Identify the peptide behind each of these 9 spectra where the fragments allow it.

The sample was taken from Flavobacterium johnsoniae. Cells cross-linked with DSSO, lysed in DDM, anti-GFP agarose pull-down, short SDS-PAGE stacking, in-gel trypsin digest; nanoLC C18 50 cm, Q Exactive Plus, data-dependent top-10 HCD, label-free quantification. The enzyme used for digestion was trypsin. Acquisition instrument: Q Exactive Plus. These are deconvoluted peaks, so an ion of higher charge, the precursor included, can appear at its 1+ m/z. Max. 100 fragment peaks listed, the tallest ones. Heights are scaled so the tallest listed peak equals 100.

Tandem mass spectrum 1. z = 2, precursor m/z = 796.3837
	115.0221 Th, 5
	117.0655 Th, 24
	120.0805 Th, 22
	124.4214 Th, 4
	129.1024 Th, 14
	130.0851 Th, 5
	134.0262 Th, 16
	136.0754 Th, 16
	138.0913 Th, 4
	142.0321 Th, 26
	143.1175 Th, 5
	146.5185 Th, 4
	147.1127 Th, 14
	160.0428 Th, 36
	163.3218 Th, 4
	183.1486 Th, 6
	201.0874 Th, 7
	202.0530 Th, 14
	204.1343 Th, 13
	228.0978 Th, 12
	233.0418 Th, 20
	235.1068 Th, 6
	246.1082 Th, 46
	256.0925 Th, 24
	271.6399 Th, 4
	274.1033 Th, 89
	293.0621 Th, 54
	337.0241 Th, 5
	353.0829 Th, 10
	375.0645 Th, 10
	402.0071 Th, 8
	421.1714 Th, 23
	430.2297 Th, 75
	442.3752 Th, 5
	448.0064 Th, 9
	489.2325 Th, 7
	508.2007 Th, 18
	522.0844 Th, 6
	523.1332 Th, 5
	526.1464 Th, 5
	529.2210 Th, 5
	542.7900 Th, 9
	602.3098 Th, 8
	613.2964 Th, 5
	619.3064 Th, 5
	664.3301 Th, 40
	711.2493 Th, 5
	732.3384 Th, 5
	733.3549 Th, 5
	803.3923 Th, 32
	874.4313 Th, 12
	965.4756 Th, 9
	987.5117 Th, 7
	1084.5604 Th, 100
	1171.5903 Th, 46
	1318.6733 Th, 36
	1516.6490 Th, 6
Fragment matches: 147.1127 [y1 +K] | 204.1343 [y2 +G] | 430.2297 [y4 +PE] | 602.3098 [y6 +AT] | 803.3923 [y8 +SN] | 874.4313 [y9 +A] | 987.5117 [y10 +L] | 1084.5604 [y11 +P] | 542.7900 [y11^2+] | 1171.5903 [y12 +S] | 1318.6733 [y13 +F] | 274.1033 [b2 +(+57.02)-SE] | 421.1714 [b3 +F] | 508.2007 [b4 +S] | 129.1024 [y1-H2O] | 130.0851 [y1-NH3] | 256.0925 [b2-H2O] | 117.0655 [a1] | 246.1082 [a2] | 235.1068 [int FS] | 120.0805 [immonium F]
Possible sequences:
1. (+57.02)-SEFSPLASNATPEGK (prob. 35%)
2. SE(+57.02)FSPLASNATPEGK (prob. 35%)
3. anything else (prob. 30%)
Measured neutral mass: 1590.753 Da

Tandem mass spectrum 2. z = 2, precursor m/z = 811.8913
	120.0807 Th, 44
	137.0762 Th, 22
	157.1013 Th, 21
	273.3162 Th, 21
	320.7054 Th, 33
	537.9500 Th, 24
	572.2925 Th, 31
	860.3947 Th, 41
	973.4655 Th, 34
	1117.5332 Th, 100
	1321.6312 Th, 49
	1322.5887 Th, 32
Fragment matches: 860.3947 [y7] | 973.4655 [y8 +L] | 1117.5332 [y10 +GS] | 1321.6312 [y12 +GF] | 120.0807 [immonium F]
Possible sequences:
1. STIGFGSLEQGANE(+57.02)R (prob. 20%)
2. STIGFGSLE(+57.02)QGANER (prob. 20%)
3. anything else (prob. 60%)
Measured neutral mass: 1621.768 Da

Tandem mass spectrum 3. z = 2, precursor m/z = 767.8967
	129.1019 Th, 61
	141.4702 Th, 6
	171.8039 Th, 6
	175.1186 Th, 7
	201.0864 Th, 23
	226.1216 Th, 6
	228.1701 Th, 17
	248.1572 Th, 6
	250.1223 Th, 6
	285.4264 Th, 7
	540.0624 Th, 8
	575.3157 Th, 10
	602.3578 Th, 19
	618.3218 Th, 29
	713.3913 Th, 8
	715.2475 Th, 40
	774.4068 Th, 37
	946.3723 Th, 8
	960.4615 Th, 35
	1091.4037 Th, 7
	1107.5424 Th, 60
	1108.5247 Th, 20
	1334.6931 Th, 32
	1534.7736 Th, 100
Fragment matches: 175.1186 [y1 +R] | 602.3578 [y5] | 774.4068 [y7 +GD] | 960.4615 [y8 +E(+57.02)] | 1107.5424 [y9 +F] | 618.3218 [y10^2+ +K] | 1334.6931 [y11 +V] | 201.0864 [b2 +AE] | 575.3157 [b5 +VKF] | 1534.7736 [precursor] | 228.1701 [int VK]
Possible sequences:
1. AEVKFE(+57.02)GDTLVNR (prob. 75%)
2. anything else (prob. 25%)
Measured neutral mass: 1533.779 Da

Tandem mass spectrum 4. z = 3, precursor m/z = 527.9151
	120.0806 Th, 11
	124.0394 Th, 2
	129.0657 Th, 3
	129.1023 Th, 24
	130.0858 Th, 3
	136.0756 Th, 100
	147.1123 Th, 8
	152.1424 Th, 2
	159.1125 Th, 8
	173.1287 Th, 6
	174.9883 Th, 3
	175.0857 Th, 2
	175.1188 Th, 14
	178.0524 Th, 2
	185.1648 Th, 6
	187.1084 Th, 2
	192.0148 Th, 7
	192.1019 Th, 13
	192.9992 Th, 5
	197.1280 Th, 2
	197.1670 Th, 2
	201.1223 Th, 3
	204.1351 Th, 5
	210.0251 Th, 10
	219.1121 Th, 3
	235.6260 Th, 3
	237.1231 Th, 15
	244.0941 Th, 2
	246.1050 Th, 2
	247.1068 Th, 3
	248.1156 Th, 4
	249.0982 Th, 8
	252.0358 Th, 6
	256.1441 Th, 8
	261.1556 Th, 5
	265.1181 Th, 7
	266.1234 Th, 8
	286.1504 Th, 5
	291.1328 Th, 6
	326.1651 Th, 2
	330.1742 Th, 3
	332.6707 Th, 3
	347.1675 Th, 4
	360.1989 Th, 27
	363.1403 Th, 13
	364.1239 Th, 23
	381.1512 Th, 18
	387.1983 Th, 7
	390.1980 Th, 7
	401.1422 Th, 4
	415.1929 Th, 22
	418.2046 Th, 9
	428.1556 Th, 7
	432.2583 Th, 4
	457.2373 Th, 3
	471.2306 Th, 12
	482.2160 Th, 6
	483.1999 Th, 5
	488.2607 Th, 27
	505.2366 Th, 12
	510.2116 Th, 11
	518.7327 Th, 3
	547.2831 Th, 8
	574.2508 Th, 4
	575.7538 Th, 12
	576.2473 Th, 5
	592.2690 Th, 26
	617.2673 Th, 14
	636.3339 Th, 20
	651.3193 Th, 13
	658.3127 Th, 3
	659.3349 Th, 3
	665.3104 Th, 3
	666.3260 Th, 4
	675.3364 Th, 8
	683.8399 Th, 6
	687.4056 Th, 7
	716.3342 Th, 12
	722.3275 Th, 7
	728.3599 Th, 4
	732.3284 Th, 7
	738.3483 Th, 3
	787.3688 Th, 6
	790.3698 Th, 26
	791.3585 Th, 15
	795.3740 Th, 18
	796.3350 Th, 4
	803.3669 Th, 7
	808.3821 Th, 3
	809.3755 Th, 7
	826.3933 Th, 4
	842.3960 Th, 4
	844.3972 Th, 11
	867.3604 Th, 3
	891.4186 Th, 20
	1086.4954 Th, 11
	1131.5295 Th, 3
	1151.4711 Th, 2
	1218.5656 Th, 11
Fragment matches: 175.1188 [y1 +R] | 360.1989 [y3 +GQ] | 488.2607 [y4 +Q] | 651.3193 [y5 +Y] | 326.1651 [y5^2+] | 738.3483 [y6 +S] | 795.3740 [y7 +G] | 658.3127 [b5] | 787.3688 [b6 +E] | 844.3972 [b7 +G] | 286.1504 [y2-NH3] | 471.2306 [y4-NH3] | 136.0756 [immonium Y]
Possible sequences:
1. (+57.02)-QLVMEEGSYQGQR (prob. 25%)
2. QLVME(+57.02)EGSYQGQR (prob. 20%)
3. QLVM(+57.02)EEGSYQGQR (prob. 15%)
4. QLVMEE(+57.02)GSYQGQR (prob. 10%)
5. anything else (prob. 30%)
Measured neutral mass: 1580.723 Da

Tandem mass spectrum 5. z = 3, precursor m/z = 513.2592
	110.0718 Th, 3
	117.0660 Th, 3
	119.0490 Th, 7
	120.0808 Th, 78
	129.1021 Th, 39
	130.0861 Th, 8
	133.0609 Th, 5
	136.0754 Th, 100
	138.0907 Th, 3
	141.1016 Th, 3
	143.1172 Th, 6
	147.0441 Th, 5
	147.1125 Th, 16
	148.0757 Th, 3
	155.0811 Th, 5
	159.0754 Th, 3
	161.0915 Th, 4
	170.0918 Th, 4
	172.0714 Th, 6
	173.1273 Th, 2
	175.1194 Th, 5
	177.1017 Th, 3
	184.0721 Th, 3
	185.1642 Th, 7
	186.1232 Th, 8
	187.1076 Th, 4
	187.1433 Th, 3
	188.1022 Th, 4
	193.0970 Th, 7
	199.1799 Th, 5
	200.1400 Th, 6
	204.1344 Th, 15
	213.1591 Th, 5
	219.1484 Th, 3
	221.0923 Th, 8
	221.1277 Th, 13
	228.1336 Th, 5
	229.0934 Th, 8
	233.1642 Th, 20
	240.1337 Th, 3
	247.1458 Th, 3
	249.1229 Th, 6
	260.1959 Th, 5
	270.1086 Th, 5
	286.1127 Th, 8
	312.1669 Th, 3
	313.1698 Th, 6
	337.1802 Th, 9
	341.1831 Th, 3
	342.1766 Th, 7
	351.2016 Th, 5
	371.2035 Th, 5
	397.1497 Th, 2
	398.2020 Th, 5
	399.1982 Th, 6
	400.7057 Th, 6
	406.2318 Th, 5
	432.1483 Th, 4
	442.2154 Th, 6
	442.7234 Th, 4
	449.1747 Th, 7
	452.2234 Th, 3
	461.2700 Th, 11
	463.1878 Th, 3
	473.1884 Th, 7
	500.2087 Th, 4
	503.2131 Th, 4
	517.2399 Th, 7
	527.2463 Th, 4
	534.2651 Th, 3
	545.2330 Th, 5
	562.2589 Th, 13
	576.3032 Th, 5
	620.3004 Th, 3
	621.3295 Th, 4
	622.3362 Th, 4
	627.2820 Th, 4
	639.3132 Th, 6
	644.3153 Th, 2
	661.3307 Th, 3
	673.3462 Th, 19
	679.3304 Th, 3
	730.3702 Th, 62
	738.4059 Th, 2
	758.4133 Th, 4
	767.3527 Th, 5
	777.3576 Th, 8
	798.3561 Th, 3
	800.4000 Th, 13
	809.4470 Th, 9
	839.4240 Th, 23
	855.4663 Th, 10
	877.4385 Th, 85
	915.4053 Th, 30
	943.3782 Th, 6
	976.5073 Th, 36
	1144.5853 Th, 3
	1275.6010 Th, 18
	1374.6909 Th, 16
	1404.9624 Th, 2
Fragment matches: 147.1125 [y1 +K] | 461.2700 [y3 +KE(+57.02)] | 576.3032 [y4 +D] | 673.3462 [y5 +P] | 337.1802 [y5^2+] | 730.3702 [y6 +G] | 877.4385 [y7 +F] | 976.5073 [y8 +V] | 1374.6909 [y12] | 221.0923 [b2 +YG] | 449.1747 [b4 +NN] | 562.2589 [b5 +I] | 661.3307 [b6 +V] | 129.1021 [y1-H2O] | 130.0861 [y1-NH3] | 679.3304 [y12-NH3^2+] | 432.1483 [b4-NH3] | 545.2330 [b5-NH3] | 644.3153 [b6-NH3] | 193.0970 [a2] | 534.2651 [a5] | 155.0811 [int GP] | 172.0714 [int GN] | 185.1642 [int IV-CO] | 200.1400 [int NI-CO] | 213.1591 [int IV] | 228.1336 [int NI] | 229.0934 [int NN] | 270.1086 [int GPD] | 286.1127 [int GNN] | 341.1831 [int PDK] | 342.1766 [int NNI] | 398.2020 [int GPDK] | 399.1982 [int GNNI] | 527.2463 [int PDKE(+57.02)] | 120.0808 [immonium F] | 136.0754 [immonium Y]
Possible sequences:
1. YGNNIVFGPDKE(+57.02)K (prob. 50%)
2. YGNNIVFGPDK(+57.02)EK (prob. 20%)
3. anything else (prob. 30%)
Measured neutral mass: 1536.756 Da

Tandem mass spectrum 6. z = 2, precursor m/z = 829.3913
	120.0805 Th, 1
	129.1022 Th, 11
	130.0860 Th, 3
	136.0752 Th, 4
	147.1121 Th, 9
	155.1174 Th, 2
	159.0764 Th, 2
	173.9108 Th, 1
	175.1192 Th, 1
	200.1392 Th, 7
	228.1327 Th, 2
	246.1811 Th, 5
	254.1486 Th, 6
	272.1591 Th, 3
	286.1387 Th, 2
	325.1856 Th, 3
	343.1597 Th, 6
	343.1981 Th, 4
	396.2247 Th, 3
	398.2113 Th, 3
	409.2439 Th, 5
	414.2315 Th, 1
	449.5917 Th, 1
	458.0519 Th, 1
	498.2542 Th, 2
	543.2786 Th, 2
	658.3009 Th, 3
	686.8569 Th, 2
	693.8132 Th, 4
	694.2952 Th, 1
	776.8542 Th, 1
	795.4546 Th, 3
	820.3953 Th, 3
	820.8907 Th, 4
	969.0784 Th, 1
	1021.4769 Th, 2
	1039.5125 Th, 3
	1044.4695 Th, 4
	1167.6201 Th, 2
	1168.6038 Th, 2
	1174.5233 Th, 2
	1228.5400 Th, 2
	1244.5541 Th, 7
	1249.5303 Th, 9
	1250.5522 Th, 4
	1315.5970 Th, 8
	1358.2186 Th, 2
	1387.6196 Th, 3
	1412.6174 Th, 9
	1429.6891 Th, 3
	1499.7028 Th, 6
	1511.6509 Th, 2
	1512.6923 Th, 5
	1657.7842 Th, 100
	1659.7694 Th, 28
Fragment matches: 147.1121 [y1 +K] | 246.1811 [y2 +V] | 409.2439 [y3 +Y] | 1044.4695 [y9] | 1244.5541 [y11 +AE] | 1315.5970 [y12 +A] | 658.3009 [y12^2+] | 693.8132 [y13^2+ +A] | 1499.7028 [y14 +L] | 159.0764 [b2 +AS] | 272.1591 [b3 +L] | 343.1981 [b4 +A] | 414.2315 [b5 +A] | 1249.5303 [b13] | 1412.6174 [b14 +Y] | 1511.6509 [b15 +V] | 129.1022 [y1-H2O] | 130.0860 [y1-NH3] | 254.1486 [b3-H2O] | 325.1856 [b4-H2O] | 396.2247 [b5-H2O] | 820.3953 [precursor-H2O^2+] | 820.8907 [precursor-NH3^2+] | 1657.7842 [precursor] | 343.1597 [int AAAE] | 136.0752 [immonium Y]
Possible sequences:
1. ASLAAAEAANNQDYVK with a sodium ion in place of a proton (+21.982 Da); the site is not settled (prob. 90%)
Measured neutral mass: 1656.768 Da

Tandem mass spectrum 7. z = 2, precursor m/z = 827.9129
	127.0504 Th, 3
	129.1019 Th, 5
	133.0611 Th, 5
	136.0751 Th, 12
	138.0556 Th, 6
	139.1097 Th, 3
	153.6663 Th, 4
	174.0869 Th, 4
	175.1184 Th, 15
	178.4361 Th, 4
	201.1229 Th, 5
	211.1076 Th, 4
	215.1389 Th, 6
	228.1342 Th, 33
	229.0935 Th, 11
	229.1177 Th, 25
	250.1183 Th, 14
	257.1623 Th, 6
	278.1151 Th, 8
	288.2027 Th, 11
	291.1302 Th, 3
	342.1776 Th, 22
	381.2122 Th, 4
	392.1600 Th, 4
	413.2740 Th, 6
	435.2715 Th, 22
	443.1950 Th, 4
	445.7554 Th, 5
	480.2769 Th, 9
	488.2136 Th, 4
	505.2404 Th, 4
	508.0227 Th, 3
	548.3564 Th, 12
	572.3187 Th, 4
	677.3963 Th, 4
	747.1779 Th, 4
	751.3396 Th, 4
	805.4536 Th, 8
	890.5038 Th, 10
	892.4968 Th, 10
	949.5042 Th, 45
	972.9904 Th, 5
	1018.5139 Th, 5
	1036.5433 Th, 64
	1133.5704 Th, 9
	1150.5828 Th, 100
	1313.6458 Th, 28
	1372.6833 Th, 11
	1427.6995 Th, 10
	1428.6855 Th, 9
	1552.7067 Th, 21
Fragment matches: 175.1184 [y1 +R] | 288.2027 [y2 +L] | 435.2715 [y3 +F] | 548.3564 [y4 +I] | 677.3963 [y5 +E] | 805.4536 [y6 +Q] | 892.4968 [y7 +S] | 949.5042 [y8 +G] | 1036.5433 [y9 +S] | 1150.5828 [y10 +N] | 1313.6458 [y11 +Y] | 1427.6995 [y12 +N] | 228.1342 [b2 +LN] | 342.1776 [b3 +N] | 505.2404 [b4 +Y] | 1133.5704 [y10-NH3] | 211.1076 [b2-NH3] | 488.2136 [b4-NH3] | 229.0935 [int NN] | 250.1183 [int NY-CO] | 278.1151 [int NY] | 136.0751 [immonium Y]
Possible sequences:
1. LNNYNSGSQEIFLR (prob. 75%)
2. anything else (prob. 25%)
Measured neutral mass: 1653.811 Da

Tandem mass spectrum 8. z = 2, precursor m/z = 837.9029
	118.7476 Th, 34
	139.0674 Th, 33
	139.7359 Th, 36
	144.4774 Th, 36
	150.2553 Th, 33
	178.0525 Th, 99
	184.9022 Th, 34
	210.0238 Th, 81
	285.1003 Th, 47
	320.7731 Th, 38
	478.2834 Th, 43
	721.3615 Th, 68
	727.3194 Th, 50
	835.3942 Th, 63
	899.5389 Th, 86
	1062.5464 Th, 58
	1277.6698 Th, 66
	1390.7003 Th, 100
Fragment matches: 721.3615 [y7] | 835.3942 [y8 +N] | 1062.5464 [y10 +NI] | 1390.7003 [y13 +NTI] | 285.1003 [b2 +M(+15.99)H] | 727.3194 [b6]
Possible sequences:
1. M(+15.99)HNTININPAYAGSR (prob. 85%)
2. anything else (prob. 15%)
Elemental formula: C70H111N23O23S
Mass error: -1.9 ppm
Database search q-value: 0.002
Measured neutral mass: 1673.791 Da

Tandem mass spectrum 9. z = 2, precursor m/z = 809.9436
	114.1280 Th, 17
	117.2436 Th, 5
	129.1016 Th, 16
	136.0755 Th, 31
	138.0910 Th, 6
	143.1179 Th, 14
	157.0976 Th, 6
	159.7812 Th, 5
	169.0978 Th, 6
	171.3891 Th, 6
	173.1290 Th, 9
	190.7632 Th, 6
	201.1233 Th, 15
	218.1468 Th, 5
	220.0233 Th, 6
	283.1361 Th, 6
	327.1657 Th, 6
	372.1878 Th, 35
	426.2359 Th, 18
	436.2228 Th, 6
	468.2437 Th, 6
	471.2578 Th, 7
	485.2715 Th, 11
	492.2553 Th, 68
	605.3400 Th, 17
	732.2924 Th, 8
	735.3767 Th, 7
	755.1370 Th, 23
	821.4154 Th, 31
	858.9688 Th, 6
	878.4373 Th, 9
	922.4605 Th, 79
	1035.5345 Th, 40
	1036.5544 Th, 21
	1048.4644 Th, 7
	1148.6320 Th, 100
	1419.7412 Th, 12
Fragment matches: no assignments
Possible sequences: no reliable match
Measured neutral mass: 1617.873 Da